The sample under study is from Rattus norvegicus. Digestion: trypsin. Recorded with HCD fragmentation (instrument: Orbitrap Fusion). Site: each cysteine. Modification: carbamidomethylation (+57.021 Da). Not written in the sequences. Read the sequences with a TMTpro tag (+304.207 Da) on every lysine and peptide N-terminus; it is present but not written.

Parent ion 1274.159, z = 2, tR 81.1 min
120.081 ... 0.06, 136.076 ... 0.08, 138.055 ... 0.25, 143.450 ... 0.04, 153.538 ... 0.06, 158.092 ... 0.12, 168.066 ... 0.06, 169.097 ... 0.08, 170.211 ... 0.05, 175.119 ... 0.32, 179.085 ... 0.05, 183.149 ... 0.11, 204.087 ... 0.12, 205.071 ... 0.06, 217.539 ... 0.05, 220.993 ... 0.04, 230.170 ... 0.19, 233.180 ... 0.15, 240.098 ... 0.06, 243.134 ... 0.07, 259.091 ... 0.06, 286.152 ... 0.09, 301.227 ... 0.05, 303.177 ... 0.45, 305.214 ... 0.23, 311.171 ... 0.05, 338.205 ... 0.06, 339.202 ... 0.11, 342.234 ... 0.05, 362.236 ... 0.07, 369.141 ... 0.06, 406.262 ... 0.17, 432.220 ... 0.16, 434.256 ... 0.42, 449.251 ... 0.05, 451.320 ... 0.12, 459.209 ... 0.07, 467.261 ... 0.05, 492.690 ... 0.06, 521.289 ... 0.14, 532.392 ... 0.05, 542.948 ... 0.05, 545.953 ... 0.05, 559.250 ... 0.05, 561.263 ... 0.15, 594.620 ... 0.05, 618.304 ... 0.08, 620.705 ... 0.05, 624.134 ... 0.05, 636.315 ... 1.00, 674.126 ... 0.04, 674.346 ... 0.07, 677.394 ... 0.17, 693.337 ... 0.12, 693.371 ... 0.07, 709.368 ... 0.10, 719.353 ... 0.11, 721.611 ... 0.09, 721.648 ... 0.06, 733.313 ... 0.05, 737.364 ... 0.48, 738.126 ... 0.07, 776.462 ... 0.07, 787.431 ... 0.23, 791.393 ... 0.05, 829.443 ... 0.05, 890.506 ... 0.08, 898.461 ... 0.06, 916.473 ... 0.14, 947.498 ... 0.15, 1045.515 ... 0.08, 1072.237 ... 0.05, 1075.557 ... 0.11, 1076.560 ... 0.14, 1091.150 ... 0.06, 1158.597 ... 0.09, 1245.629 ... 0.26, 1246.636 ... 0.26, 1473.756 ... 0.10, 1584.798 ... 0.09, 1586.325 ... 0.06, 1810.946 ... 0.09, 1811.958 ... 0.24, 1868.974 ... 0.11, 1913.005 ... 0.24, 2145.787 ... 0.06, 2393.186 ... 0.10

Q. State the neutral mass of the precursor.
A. 2546.303 Da; that is (m/z − 1.00728) times 2.

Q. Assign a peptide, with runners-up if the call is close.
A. ESDTPLQQVSIEEILEEQR (confidence 0.99)

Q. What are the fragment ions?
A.
- 158.092: y1-17
- 175.119: y1
- 243.134: IE internal
- 259.091: EE internal
- 286.152: y2-17
- 303.177: y2
- 305.214: tag ion
- 339.202: PLQ internal
- 406.262: a1
- 432.220: y3
- 434.256: b1
- 459.209: SIEE internal
- 467.261: PLQQ internal
- 521.289: b2
- 561.263: y4
- 618.304: b3-18
- 636.315: b3
- 674.346: y5
- 709.368: a4
- 719.353: b4-18
- 737.364: b4
- 787.431: y6
- 898.461: y7-18
- 916.473: y7
- 947.498: b6
- 1045.515: y8
- 1075.557: b7
- 1076.560: b7 M+1
- 1158.597: y9
- 1245.629: y10
- 1246.636: y10 M+1
- 1810.946: y15

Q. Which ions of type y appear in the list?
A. y1, y2, y3, y4, y5, y6, y7, y8, y9, y10 and y15.

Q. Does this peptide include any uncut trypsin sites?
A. There are none.